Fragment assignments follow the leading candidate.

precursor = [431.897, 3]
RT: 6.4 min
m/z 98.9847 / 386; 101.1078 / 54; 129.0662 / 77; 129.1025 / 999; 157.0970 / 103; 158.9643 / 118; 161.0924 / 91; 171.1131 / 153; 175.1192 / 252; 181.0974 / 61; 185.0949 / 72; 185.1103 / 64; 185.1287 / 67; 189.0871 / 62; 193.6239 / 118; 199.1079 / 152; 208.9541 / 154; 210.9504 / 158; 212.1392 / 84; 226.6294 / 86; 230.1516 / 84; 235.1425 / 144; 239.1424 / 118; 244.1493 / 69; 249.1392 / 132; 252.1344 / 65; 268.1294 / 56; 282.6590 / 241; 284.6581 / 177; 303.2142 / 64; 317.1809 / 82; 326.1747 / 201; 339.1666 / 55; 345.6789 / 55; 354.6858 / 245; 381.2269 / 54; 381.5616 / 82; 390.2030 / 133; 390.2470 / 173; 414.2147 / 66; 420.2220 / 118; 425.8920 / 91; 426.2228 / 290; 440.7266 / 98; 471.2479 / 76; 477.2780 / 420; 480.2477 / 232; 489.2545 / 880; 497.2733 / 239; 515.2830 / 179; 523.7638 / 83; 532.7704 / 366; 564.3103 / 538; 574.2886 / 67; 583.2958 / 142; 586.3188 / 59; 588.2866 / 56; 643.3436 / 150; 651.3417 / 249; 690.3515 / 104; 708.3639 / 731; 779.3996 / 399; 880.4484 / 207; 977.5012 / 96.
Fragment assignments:
101.1078 → a1
129.0662 → internal AG
161.0924 → internal TS-CO
175.1192 → y1
189.0871 → internal TS
199.1079 → b4-NH3++
212.1392 → b2-H2O
230.1516 → b2
239.1424 → y4++
249.1392 → b5-H2O++
282.6590 → y5++
284.6581 → b6-H2O++
303.2142 → y2
317.1809 → b3
326.1747 → y6++
345.6789 → y7-H2O++
354.6858 → y7++
390.2030 → y8++
390.2470 → y3
425.8920 → p-H2O+++
426.2228 → p-NH3+++
440.7266 → y9++
477.2780 → y4
480.2477 → y10-H2O++
489.2545 → y10++
497.2733 → b5-H2O
515.2830 → b5
523.7638 → y11-H2O++
532.7704 → y11++
564.3103 → y5
574.2886 → y12-H2O++
583.2958 → y12++
586.3188 → b6
643.3436 → b7
651.3417 → y6
690.3515 → y7-H2O
708.3639 → y7
779.3996 → y8
880.4484 → y9
977.5012 → y10
Proposed peptide: KTSPTAGSSSSKR
Probability: 0.99
Chemical formula: C51H92N18O21
Theoretical neutral mass: 1292.6684 Da
Share of listed intensity explained: 71%
Backbone bonds with an ion: 12 of 12
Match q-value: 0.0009
Precursor neutral mass: 1292.669 Da

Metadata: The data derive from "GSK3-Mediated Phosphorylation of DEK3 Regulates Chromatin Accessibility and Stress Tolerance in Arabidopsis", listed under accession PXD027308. Material from Arabidopsis thaliana was analysed. Recorded for this sample: material: seedling nuclei; time: 10 days old; genotype: DEK3 T313D-GFP (phospho-mimic); treatment: GFP immunoprecipitation; extract: anti-GFP pull-down of cross-linked nuclear extract. The proteins underwent trypsin digestion. Setup: Q Exactive, HCD.